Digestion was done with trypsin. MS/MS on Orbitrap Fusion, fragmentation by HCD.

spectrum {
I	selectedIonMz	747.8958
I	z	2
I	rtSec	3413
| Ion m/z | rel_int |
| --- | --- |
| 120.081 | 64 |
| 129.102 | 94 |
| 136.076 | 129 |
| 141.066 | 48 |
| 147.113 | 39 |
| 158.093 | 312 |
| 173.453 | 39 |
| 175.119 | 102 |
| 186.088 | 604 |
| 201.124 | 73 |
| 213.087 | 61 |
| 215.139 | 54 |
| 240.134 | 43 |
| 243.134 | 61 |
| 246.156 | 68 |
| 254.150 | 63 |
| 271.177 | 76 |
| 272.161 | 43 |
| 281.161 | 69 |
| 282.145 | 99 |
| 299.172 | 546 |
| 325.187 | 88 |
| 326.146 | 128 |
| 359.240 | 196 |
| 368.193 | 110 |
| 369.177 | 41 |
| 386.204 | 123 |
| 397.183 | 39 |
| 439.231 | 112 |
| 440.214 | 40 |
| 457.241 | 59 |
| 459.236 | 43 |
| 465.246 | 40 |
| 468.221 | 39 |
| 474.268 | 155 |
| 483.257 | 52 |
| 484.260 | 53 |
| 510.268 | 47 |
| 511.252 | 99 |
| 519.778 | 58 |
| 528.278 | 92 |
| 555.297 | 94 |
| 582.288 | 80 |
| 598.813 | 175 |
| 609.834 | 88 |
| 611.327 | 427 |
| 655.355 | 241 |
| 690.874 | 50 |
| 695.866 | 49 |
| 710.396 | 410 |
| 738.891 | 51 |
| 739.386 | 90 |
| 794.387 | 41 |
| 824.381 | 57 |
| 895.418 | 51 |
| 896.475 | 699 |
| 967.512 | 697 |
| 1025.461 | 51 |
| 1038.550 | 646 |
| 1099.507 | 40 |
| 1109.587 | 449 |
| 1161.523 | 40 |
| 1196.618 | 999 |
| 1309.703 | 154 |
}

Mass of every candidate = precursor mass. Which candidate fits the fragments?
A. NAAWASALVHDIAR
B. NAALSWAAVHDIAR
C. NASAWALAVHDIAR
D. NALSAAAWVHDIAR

D, namely NALSAAAWVHDIAR.

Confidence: 0.99
Identified fragments: 158.093 a2 | 175.119 y1 | 186.088 b2 | 201.124 int LS | 246.156 y2 | 254.150 int ALS-H2O | 271.177 a3 | 272.161 int ALS | 281.161 b3-H2O | 282.145 b3-NH3 | 299.172 b3 | 359.240 y3 | 368.193 b4-H2O | 369.177 b4-NH3 | 386.204 b4 | 439.231 b5-H2O | 440.214 b5-NH3 | 457.241 b5 | 465.246 int VHDI | 474.268 y4 | 484.260 y8++ | 510.268 b6-H2O | 511.252 b6-NH3 | 519.778 y9++ | 528.278 b6 | 555.297 y10++ | 582.288 b7-NH3 | 598.813 y11++ | 611.327 y5 | 655.355 y12++ | 690.874 y13++ | 710.396 y6 | 738.891 prec-H2O++ | 739.386 prec-NH3++ | 896.475 y7 | 967.512 y8 | 1038.550 y9 | 1109.587 y10 | 1196.618 y11 | 1309.703 y12